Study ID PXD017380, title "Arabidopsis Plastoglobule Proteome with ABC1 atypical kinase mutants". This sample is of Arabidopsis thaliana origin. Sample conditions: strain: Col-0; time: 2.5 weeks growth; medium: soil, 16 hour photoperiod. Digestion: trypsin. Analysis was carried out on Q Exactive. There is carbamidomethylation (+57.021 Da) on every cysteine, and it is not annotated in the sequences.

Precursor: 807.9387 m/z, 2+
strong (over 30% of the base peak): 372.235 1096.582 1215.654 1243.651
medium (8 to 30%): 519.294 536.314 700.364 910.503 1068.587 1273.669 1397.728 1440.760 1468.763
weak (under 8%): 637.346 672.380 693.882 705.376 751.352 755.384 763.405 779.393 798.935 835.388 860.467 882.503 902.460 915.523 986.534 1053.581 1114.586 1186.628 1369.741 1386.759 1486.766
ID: (+27.99)-TVISDRPLWFPGAK
Probability correct: 70%
Alternative assignments: T(+27.99)VISDRPLWFPGAK 20%
The peaks do not settle the modification site.
Peaks accounted for under the best match: 519.294 -> y5, 705.376 -> y6, 536.314 -> y9^2, 1273.669 -> y11, 637.346 -> y11^2, 1386.759 -> y12, 693.882 -> y12^2, 700.364 -> b6, 910.503 -> b8, 1096.582 -> b9, 1243.651 -> b10, 1397.728 -> b12, 1468.763 -> b13, 1369.741 -> y12-NH3, 882.503 -> a8, 1068.587 -> a9, 1215.654 -> a10, 1440.760 -> a13, 798.935 -> prec-H2O^2